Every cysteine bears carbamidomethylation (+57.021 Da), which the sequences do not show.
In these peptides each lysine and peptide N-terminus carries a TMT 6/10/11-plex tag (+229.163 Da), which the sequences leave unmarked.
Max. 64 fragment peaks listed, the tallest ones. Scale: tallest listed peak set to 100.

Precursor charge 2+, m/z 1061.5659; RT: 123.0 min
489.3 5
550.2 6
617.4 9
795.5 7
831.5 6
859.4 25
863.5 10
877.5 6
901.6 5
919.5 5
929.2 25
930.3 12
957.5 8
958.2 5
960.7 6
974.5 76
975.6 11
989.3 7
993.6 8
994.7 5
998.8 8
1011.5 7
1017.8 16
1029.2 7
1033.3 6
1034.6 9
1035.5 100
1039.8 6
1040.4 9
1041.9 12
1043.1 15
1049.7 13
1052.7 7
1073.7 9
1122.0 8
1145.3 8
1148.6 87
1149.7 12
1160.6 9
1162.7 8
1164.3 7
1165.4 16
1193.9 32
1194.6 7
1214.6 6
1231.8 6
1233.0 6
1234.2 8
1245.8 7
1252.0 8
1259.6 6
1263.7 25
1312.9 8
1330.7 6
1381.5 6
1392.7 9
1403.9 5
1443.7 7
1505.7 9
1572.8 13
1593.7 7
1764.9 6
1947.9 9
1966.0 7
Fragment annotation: 489.3 b2 | 550.2 y4 | 617.4 b3 | 831.5 a5 | 859.4 b5 | 863.5 y7 | 957.5 b6-NH3 | 974.5 b6 | 975.6 b6 isotope | 1049.7 y9 | 1052.7 p-H2O++ | 1073.7 b7 | 1148.6 y10 | 1149.7 y10 isotope | 1160.6 b8 | 1259.6 b9 | 1263.7 y11 | 1330.7 b10 | 1392.7 y12 | 1443.7 b11 | 1505.7 y13 | 1572.8 b12 | 1764.9 y15 | 1947.9 b15
Sequence: QMQLEN[+0.9840]VSVALEFLDR, very strong
PTMs: deamidation on N6
Elemental formula: C90[13C]4H153N22[15N]O30S
Calculated mass: 2121.0979 Da
Explained intensity: 46%
Cleavages seen: 13 of 15

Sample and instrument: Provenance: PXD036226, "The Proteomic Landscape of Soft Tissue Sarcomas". The sample was taken from Homo sapiens. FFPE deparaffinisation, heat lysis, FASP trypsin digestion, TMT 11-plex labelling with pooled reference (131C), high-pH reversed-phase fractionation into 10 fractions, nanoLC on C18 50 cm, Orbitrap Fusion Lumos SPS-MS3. Recorded for this sample: material: formalin-fixed paraffin-embedded tumour tissue; clinical group: soft tissue sarcoma; mixed: 10 sarcoma patient samples plus pooled reference; fraction: high-pH fraction 05. For digestion, trypsin was used. MS/MS on Orbitrap Fusion Lumos, fragmentation by CID. Low-resolution MS/MS; allow 0.5 m/z on fragment masses.